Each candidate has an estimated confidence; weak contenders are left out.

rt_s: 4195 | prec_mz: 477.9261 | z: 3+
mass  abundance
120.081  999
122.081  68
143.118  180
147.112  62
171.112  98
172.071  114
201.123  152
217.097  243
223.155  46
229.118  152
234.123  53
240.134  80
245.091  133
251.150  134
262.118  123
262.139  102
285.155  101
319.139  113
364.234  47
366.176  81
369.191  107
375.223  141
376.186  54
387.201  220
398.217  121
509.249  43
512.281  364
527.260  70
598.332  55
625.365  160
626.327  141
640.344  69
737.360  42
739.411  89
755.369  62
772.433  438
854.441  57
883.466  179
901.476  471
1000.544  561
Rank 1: FNGIVEFLHLDK [50%] / FNGIVEFIHLDK [50%]
The I/L forms fit the peaks equally well.
Measured neutral mass: 1430.756 Da
Peak annotations for the first candidate: 147.112 is y1 | 262.139 is y2 | 375.223 is y3 | 512.281 is y4 | 625.365 is y5 | 772.433 is y6 | 901.476 is y7 | 1000.544 is y8 | 262.118 is b2 | 319.139 is b3 | 883.466 is y7-H2O | 245.091 is b2-NH3 | 234.123 is a2 | 143.118 is internal-GI-CO | 171.112 is internal-GI | 172.071 is internal-NG | 201.123 is internal-VE-CO | 223.155 is internal-LH-CO | 229.118 is internal-VE | 251.150 is internal-LH | 285.155 is internal-NGI | 364.234 is internal-LHL | 366.176 is internal-HLD | 376.186 is internal-VEF | 398.217 is internal-FLH | 527.260 is internal-EFLH | 120.081 is imm. F

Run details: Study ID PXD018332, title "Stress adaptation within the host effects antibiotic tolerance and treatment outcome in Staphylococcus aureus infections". organism=Staphylococcus aureus. Insoluble protein fraction digested with trypsin by microwave-assisted digestion (60°C, 30 min), dried, dissolved in 0.1% formic acid; nanoAcquity UPLC coupled to Q Exactive, HCD fragmentation. Protease: trypsin. Spectra from Q Exactive.